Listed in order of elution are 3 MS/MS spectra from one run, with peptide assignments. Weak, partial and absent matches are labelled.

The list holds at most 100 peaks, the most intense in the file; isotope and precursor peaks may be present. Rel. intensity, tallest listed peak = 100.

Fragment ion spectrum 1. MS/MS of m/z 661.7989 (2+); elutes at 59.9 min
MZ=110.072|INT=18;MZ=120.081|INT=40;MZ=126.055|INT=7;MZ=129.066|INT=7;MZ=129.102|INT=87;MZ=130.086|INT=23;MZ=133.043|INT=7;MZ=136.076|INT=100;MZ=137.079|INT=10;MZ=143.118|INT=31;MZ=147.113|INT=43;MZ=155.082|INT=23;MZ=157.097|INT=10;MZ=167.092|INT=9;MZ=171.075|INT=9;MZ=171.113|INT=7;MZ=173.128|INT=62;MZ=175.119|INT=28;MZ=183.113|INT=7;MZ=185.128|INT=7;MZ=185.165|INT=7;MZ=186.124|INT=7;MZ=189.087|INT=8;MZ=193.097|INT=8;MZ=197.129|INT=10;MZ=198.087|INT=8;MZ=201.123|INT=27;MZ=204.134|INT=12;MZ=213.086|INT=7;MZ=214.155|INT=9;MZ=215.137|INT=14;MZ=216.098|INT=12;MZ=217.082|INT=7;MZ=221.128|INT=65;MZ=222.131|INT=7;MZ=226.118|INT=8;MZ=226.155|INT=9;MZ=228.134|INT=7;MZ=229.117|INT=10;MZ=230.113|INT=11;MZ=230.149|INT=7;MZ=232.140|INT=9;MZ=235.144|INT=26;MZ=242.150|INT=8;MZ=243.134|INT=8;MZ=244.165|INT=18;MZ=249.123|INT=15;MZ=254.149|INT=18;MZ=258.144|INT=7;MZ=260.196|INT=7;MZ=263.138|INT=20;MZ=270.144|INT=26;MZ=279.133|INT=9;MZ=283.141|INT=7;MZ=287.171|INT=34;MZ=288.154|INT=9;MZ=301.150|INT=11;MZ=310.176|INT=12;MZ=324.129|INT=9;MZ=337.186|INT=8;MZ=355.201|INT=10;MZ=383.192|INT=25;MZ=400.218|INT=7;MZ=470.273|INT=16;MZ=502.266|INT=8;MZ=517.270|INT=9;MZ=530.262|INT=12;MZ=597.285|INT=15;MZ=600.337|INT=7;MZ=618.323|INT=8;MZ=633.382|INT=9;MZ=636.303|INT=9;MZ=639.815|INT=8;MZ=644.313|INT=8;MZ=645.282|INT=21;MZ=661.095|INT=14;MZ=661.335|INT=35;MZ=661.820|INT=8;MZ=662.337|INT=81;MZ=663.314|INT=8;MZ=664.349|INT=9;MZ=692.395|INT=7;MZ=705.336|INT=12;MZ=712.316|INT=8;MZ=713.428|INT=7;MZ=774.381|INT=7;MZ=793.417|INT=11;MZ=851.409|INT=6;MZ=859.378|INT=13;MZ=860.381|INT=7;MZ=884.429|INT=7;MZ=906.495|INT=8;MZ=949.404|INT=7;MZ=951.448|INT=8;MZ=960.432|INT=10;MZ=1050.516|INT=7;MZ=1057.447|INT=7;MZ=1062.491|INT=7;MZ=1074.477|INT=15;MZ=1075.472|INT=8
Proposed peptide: TFNTFDGTEYK, probability 0.99
Error: +0.5 ppm
Order taken from the database: T1-F2, G7-E9
Peak labels:
  120.081 immonium F
  129.102 y1-H2O
  130.086 y1-NH3
  136.076 immonium Y
  137.079 immonium Y 13C
  147.113 y1
  221.128 a2
  222.131 a2 13C
  249.123 b2
  310.176 y2
  597.285 y5
  712.316 y6
  859.378 y7
  860.381 y7 13C
  960.432 y8
  1057.447 y9-NH3
  1074.477 y9
  1075.472 y9 13C

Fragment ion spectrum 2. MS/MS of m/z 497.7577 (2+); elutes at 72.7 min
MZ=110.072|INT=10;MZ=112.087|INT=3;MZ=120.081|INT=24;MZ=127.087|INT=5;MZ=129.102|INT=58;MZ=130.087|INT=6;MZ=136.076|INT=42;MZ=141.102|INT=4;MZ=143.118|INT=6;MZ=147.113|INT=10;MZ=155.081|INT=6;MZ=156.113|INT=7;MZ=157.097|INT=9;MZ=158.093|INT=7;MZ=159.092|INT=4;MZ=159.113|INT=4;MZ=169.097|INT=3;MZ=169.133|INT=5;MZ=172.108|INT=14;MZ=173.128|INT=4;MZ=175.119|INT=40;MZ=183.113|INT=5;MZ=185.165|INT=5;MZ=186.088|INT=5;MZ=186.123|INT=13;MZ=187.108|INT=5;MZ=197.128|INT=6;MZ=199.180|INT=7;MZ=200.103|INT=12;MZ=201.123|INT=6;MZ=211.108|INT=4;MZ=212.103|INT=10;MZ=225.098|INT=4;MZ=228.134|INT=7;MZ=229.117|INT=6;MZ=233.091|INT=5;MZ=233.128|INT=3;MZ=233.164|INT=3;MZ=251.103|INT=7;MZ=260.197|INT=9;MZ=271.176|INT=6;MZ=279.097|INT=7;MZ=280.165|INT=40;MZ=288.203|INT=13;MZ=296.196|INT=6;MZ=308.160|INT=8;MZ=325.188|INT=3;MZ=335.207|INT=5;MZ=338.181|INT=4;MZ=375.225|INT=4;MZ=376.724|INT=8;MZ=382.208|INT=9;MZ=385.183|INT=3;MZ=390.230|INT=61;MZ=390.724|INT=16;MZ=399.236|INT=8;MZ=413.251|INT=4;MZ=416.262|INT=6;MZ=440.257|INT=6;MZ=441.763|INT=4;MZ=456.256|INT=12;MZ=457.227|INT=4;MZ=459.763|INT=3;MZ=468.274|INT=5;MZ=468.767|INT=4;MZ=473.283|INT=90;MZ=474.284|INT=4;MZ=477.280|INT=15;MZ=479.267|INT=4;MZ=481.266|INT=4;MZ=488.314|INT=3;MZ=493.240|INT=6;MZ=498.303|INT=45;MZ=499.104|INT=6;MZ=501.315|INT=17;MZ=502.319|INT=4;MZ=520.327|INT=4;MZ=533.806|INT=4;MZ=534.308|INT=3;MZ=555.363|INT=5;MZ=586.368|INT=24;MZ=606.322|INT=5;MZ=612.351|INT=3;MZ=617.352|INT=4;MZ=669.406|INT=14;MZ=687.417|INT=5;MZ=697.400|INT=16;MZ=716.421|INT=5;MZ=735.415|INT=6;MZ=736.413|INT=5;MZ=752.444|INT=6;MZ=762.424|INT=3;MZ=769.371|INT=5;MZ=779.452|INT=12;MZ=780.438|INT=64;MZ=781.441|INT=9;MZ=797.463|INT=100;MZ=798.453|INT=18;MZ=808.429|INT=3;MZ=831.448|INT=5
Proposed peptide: no confident match

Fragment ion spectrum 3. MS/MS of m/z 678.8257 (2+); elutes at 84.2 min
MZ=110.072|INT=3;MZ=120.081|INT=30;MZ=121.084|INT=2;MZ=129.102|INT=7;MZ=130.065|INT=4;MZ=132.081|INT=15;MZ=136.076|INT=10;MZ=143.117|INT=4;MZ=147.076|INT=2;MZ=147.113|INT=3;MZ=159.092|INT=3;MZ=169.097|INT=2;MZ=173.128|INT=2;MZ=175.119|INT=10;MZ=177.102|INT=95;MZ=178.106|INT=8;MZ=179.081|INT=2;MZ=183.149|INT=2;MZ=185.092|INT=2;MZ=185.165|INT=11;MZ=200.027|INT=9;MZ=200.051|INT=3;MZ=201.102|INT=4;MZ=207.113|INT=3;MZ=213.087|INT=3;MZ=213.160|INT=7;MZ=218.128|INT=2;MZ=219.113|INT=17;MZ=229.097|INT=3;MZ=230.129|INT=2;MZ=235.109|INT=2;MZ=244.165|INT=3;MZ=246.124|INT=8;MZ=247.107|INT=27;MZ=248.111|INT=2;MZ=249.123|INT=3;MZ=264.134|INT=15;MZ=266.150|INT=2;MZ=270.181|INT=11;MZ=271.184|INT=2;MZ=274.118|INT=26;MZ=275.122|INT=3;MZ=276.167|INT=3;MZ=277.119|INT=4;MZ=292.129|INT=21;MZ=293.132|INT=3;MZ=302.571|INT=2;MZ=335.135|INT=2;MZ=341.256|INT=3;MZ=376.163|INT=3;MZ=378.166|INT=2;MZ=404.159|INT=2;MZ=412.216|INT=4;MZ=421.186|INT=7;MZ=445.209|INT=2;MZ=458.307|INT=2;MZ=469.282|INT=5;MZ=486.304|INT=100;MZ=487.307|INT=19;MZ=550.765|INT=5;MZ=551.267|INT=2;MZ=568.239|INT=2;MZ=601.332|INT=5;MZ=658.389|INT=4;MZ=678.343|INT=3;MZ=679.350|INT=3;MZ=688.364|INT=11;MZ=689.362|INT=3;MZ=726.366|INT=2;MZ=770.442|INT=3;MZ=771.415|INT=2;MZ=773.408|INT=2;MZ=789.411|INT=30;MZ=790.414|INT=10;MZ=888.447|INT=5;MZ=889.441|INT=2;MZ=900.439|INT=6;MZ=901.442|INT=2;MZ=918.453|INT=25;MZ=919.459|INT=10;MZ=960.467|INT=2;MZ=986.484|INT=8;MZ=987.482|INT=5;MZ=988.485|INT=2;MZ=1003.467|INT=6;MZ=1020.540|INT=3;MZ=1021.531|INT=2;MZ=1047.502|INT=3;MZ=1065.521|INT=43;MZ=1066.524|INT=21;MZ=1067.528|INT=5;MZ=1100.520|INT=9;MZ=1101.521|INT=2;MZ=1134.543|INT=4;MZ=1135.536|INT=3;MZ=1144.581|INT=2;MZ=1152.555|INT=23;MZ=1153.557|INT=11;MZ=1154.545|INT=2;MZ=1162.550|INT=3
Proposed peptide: unidentified

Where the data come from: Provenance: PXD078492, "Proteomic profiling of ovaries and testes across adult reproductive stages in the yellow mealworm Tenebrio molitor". The sample originates from Tenebrio molitor. Recorded for this sample: material: ovary; time: 1 days post-eclosion. Proteins were cut into peptides with trypsin. Fragmentation was carried out by HCD, with Q Exactive HF as the instrument.